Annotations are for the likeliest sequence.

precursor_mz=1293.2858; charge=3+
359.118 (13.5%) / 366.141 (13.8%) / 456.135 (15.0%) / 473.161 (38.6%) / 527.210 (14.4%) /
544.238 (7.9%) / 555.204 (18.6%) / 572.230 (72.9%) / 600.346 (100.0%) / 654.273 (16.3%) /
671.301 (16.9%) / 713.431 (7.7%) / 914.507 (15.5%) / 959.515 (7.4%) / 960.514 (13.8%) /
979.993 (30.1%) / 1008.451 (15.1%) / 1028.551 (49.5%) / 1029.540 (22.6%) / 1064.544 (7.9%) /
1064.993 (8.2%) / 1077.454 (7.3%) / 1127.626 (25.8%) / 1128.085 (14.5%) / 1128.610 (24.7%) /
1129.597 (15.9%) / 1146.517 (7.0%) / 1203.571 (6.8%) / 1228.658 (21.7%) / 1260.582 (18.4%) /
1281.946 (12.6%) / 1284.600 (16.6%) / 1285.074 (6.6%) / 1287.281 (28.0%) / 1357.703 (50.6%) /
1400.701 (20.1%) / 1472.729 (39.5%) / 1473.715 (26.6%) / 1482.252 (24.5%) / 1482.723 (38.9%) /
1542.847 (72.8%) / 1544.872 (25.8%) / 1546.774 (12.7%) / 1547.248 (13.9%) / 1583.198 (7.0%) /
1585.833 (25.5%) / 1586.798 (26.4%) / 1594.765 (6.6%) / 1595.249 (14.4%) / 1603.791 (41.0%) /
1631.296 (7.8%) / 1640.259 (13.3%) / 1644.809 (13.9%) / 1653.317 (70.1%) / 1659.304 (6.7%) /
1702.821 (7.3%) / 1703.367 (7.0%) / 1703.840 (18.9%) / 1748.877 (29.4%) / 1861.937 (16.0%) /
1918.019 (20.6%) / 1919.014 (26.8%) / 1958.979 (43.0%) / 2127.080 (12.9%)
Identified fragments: y5 (600.35), y6 +I (713.43), y8 +SN (914.51), y9 +N (1028.55), y10 +V (1127.63), y11 +T (1228.66), y12 +E (1357.70), y13 +D (1472.73), y14 +I (1585.83), y15 +Y (1748.88), y16 +L (1861.94), y18 +HQ (2127.08), y19^2 +K (1128.09), y24^2 (1400.70), y25^2 +Y (1482.25), y26^2 +E (1546.77), y27^2 +N (1603.79), y28^2 +V (1653.32), y29^2 +V (1702.82), b3 +DNE (359.12), b4 +N (473.16), b5 +V (572.23), b6 +V (671.30), b9 +NEY (1077.45), b17^2 (1008.45), b18^2 +L (1064.99), b19^2 +Y (1146.52), b21^2 +ID (1260.58), y25-NH3^2 (1473.72), y27-H2O^2 (1594.77), y27-NH3^2 (1595.25), y28-NH3^2 (1644.81), b4-NH3 (456.14), b5-NH3 (555.20), b6-NH3 (654.27), a5 (544.24), p-NH3^3 (1287.28)
Matches:
#1 DNENVVNEYSSELEKHQLYIDETVNSNIPTNLR with an M+1 precursor [0.90]
Calculated monoisotopic mass: 3875.8450 Da
Share of listed intensity explained: 64%
Organism: Homo sapiens
Measured neutral mass: 3876.836 Da (M+1 peak)
Stretches of unproven order: D1-E3, S10-E14, H16-Q17, S26-N27, P29-R33

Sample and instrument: Sampled organism(s): Homo sapiens. FFPE deparaffinized in xylene/ethanol; SDS/deoxycholate lysis, heat, modified FASP tryptic digestion, ethyl acetate surfactant removal; nanoLC C18 50 cm 180 min gradient, Q Exactive Plus positive mode, top-12 HCD, label-free. Conditions of this sample: material: colon mucosal biopsy (sigmoid colon); clinical group: healthy; treatment: snap frozen; time: 0 min before stabilization; method: label-free nanoLC-MS/MS, Q Exactive Plus, positive HCD. Proteins were cut into peptides with trypsin. These are HCD spectra.